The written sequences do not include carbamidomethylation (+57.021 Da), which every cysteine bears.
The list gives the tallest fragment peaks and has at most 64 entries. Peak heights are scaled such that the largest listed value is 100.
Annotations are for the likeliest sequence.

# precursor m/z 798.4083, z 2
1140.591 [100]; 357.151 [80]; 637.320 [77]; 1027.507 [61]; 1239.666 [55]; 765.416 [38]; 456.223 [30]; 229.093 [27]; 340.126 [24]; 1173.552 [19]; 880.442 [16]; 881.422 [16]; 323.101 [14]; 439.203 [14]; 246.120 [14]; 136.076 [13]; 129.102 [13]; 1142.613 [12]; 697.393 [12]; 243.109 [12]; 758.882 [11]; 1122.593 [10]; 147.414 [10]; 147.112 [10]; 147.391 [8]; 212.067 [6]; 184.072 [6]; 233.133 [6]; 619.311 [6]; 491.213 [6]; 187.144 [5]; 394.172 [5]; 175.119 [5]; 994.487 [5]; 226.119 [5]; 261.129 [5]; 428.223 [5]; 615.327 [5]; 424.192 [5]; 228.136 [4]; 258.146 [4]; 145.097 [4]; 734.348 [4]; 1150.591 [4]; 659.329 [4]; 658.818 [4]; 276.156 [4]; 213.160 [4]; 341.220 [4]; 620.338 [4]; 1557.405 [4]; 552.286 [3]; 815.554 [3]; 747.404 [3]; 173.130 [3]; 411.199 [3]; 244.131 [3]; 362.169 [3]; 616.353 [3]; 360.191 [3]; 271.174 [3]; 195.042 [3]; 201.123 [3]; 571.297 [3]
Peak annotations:
y1	147.112
y2	276.156
y5	637.320
y6	765.416
y7	880.442
y8	1027.507
y9	1140.591
y10	1239.666
y10(2+)	620.338
b2	229.093
b3	357.151
b4	456.223
y1-H2O	129.102
y2-H2O	258.146
y5-H2O	619.311
y6-H2O	747.404
y9-H2O	1122.593
b2-NH3	212.067
b3-NH3	340.126
b5-NH3	552.286
a4	428.223
int. VL	213.160
int. QV	228.136
int. NQ	243.109
int. DK	244.131
int. QVL	341.220
int. PTY	362.169
int. PTYE	491.213
immonium Y	136.076
Match: NNQVLFDKPTYEK
Estimated probability: 0.99
Molecular formula: C72H110N18O23
Monoisotopic mass: 1594.7991 Da
Bond coverage: 9 of 12
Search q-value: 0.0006
Neutral mass: 1594.802 Da
Residues whose order the peaks leave open: P9-Y11

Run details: Species listed for the study: Spodoptera frugiperda and Trichoplusia ni. The sample: strain: High Five; material: cells; extract: tryptic peptides, high pH reversed-phase prefractionated; method: MaxQuant Andromeda peak list, HCD FTMS. Protease used: trypsin. Processing: isotope clusters collapsed and converted to charge 1; other peaks left as measured.